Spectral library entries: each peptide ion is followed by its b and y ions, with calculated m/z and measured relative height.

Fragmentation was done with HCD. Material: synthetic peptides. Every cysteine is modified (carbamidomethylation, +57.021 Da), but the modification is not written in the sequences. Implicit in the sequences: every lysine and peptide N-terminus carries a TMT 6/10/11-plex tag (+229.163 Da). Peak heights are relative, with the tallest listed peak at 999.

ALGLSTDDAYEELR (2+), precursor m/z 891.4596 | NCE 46
[175.119 929] (y1)
[288.203 609] (y2)
[301.207 999] (b1)
[414.291 330] (b2)
[417.246 130] (y3)
[471.313 599] (b3)
[546.288 40] (y4)
[584.397 310] (b4)
[671.429 130] (b5)
[709.352 30] (y5)
[780.389 230] (y6)
[887.504 50] (b7)
[895.416 80] (y7)
[1002.531 170] (b8)
[1073.568 20] (b9)

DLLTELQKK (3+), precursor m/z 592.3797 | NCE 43
[345.197 999] (b1)
[367.270 20] (y2^2)
[376.276 559] (y1)
[431.300 70] (y3^2)
[458.281 599] (b2)
[487.842 90] (y4^2)
[552.363 60] (y5^2)
[571.365 410] (b3)
[602.887 40] (y6^2)
[659.429 40] (y7^2)
[672.413 230] (b4)
[700.432 30] (b8^2)
[715.971 40] (y8^2)
[733.534 80] (y2)
[801.456 400] (b5)
[861.592 60] (y3)
[914.540 170] (b6)
[974.676 40] (y4)
[1042.598 80] (b7)
[1103.719 40] (y5)
[1204.767 60] (y6)

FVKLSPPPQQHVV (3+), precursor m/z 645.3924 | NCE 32
[217.155 37] (y2)
[354.214 171] (y3)
[377.239 24] (b1)
[417.286 37] (b3^2)
[473.828 98] (b4^2)
[476.307 12] (b2)
[482.272 24] (y4)
[517.344 768] (b5^2)
[565.871 61] (b6^2)
[614.397 61] (b7^2)
[707.383 24] (y6)
[726.953 512] (b9^2)
[790.982 999] (b10^2)
[804.436 24] (y7)
[859.511 37] (b11^2)
[901.489 73] (y8)
[946.649 24] (b4)
[1033.681 110] (b5)

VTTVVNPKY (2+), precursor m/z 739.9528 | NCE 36
[329.239 344] (b1)
[430.286 178] (b2)
[531.334 344] (b3)
[539.339 55] (y2)
[630.402 488] (b4)
[636.392 999] (y3)
[649.416 178] (b8^2)
[729.471 455] (b5)
[750.435 444] (y4)
[843.514 444] (b6)
[849.503 266] (y5)
[940.567 11] (b7)
[948.572 100] (y6)
[1049.619 100] (y7)
[1150.667 255] (y8)

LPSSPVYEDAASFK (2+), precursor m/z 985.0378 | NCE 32
[343.254 999] (b1)
[376.276 220] (y1)
[440.307 30] (b2)
[523.344 140] (y2)
[527.339 80] (b3)
[610.376 230] (y3)
[614.371 210] (b4)
[678.356 60] (y10^2)
[681.413 140] (y4)
[721.872 20] (y11^2)
[752.450 360] (y5)
[810.492 80] (b6)
[813.914 210] (y13^2)
[867.477 160] (y6)
[973.556 40] (b7)
[996.520 130] (y7)
[1102.598 50] (b8)
[1159.583 170] (y8)
[1217.625 140] (b9)
[1258.652 20] (y9)
[1288.662 40] (b10)
[1355.704 220] (y10)
[1359.699 50] (b11)
[1442.736 50] (y11)
[1446.731 30] (b12)
[1529.769 30] (y12)
[1626.821 460] (y13)

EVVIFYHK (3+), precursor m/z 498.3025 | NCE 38
[257.171 519] (y2^2)
[338.703 100] (y3^2)
[359.213 190] (b1)
[376.276 709] (y1)
[412.237 30] (y4^2)
[458.281 470] (b2)
[513.335 579] (y2)
[557.350 999] (b3)
[670.434 739] (b4)
[676.398 220] (y3)
[817.502 260] (b5)
[823.466 110] (y4)
[936.550 20] (y5)
[980.565 40] (b6)

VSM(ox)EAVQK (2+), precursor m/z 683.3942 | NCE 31
[329.239 999] (b1)
[376.276 490] (y1)
[416.271 250] (b2)
[504.334 509] (y2)
[563.306 80] (b3)
[603.403 250] (y3)
[692.349 260] (b4)
[763.386 180] (b5)
[803.482 180] (y5)
[862.454 290] (b6)
[950.518 110] (y6)
[990.513 190] (b7)
[1037.550 549] (y7)